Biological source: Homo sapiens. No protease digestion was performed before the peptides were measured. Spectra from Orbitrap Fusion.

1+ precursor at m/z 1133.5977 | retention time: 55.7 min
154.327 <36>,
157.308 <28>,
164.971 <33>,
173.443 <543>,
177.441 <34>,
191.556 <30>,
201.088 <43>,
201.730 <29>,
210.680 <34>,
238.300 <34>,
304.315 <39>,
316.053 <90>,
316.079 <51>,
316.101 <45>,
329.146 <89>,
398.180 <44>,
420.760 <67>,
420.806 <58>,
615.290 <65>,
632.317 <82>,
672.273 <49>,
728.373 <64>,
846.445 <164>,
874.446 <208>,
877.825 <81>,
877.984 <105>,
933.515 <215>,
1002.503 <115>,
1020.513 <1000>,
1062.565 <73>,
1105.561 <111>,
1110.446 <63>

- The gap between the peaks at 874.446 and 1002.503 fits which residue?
  A residue mass of 128.059, that of glutamine (Q), matches the observed gap of 128.057.

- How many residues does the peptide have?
  9 amino acid residues.

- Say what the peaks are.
  b2 at 201.088; b3 at 329.146; b5-NH3 at 615.290; b5 at 632.317; b6-NH3 at 728.373; a7 at 846.445; b7 at 874.446; y7 at 933.515; b8 at 1002.503; y8 at 1062.565

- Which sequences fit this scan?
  {"AEQFRLEQI": "confident, 99%"}

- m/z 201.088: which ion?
  At m/z 201.088 the ion is b2, which denotes the first 2 residues (AE), charge 1+.

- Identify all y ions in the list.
  y7 and y8.

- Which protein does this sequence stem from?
  FAS-associated factor 1 (FAF1, Q9UNN5), residues 534 to 542.

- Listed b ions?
  b2, b3, b5, b7 and b8.